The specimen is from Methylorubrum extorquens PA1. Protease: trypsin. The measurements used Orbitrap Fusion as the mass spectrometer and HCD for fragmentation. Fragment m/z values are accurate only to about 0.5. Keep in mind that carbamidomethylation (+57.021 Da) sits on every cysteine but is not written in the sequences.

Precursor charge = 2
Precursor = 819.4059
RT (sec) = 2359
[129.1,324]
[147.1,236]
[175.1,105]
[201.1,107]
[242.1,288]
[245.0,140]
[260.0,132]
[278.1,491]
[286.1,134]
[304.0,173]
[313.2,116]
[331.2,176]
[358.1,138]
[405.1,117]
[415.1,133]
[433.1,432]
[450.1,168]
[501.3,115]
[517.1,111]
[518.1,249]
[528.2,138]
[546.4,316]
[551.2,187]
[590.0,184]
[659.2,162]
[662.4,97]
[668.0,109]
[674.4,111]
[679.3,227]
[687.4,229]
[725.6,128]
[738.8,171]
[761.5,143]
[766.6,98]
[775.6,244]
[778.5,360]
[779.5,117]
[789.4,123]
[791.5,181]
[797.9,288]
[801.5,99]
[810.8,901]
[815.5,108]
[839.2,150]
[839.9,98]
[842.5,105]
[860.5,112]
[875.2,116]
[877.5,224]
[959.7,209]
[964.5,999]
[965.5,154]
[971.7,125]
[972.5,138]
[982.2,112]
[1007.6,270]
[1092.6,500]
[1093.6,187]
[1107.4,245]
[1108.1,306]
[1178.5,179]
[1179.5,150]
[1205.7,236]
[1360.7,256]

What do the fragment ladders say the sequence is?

The precursor at m/z 819.4059, charge 2+, has a neutral mass of 1636.797 Da.

y series, C-terminal residue first, counted from water plus a proton (19.018):
y1 147.1: +128.1 = K/Q
y2 278.1: +131.0 = M
y4 450.1: +172.0 = a mass that would fit A + T, or D + G
y5 551.2: +101.1 = T
y6 679.3: +128.1 = K/Q
y7 778.5: +99.2 = V
y8 877.5: +99.0 = V
y9 964.5: +87.0 = S
y10 1092.6: +128.1 = K/Q
y11 1205.7: +113.1 = L/I
The last y ion falls 432.1 short of MH+, which corresponds to a gap, left open

The b-ion series, read from the N-terminus, with a start of 1.007 (one proton):
b? 304.0: +303.0 = a mass that would fit F + R, or M(+15.99) + R
b? 433.1: +129.1 = E
b? 546.4: +113.3 = L/I
b? 674.4: +128.0 = K/Q
b? 761.5: +87.1 = S
b? 860.5: +99.0 = V
b? 959.7: +99.2 = V
b? 1360.7: +401.0 = a gap, left open
Spacing between the final b ion and MH+ minus water: 259.1 = a mass that would fit C(+57.02) + V, or K/Q + M

Sequence with mass gaps: [gap 303.0]EL(K/Q)SVV(K/Q)T[gap 172.0]M(K/Q). Each L may be isoleucine.

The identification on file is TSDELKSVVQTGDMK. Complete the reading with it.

303.0 Da is TSD, whose residues add up to 303.107.
172.0 Da is GD, whose residues add up to 172.048.
Its calculated mass is 1636.798 Da, and the precursor gives 1636.797.

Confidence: firm
Peak labels: 964.5 y9; 810.8 precursor-H2O++; 1092.6 y10; 278.1 y2; 433.1 b4; 778.5 y7; 129.1 y1-H2O; 546.4 b5; 1360.7 b13; 518.1 a5; 147.1 y1; 1205.7 y11; 679.3 y6; 877.5 y8; 959.7 b9; 551.2 y5; 1093.6 y10 M+1; 304.0 b3; 450.1 y4; 965.5 y9 M+1; 761.5 b7; 528.2 b5-H2O; 286.1 b3-H2O; 415.1 b4-H2O; 725.6 y13++; 779.5 y7 M+1; 405.1 a4; 860.5 b8; 674.4 b6; 668.0 y12++; 842.5 b8-H2O; 662.4 y6-NH3